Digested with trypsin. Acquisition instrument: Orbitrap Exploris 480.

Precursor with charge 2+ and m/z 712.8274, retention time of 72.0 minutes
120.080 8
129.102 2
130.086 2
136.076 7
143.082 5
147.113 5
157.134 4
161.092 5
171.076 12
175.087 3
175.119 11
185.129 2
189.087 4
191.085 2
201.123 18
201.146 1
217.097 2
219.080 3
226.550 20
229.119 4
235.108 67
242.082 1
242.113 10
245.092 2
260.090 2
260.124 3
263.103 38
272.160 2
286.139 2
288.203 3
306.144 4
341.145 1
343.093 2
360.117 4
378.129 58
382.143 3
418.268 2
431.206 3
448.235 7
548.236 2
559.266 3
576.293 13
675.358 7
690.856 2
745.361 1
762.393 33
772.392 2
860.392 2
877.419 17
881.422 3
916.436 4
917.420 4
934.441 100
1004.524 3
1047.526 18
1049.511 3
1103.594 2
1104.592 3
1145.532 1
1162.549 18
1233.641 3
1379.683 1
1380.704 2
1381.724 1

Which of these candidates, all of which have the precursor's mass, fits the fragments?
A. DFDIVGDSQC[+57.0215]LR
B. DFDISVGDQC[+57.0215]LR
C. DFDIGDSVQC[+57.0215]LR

(C)

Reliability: near certain
Peaks accounted for: 120.08: F immonium, 175.12: y1, 201.12: internal-DI-28, 229.12: internal-DI, 235.11: a2, 245.09: b2-18, 260.09: internal-GDS, 263.10: b2, 286.14: internal-DIG, 288.20: y2, 360.12: b3-18, 378.13: b3, 431.21: y3-17, 448.24: y3, 548.24: b5, 559.27: y4-17, 576.29: y4, 675.36: y5, 745.36: y6-17, 762.39: y6, 860.39: y7-17, 877.42: y7, 916.44: y8-18, 917.42: y8-17, 934.44: y8, 1047.53: y9, 1145.53: y10-17, 1162.55: y10
Looks chimeric with: STAISMYFEVDKEDVSAIK (3+, m/z 711.69): 147.11: y1, 189.09: b2, 260.12: b3, 418.27: y4, 1004.52: y9, 1103.59: y10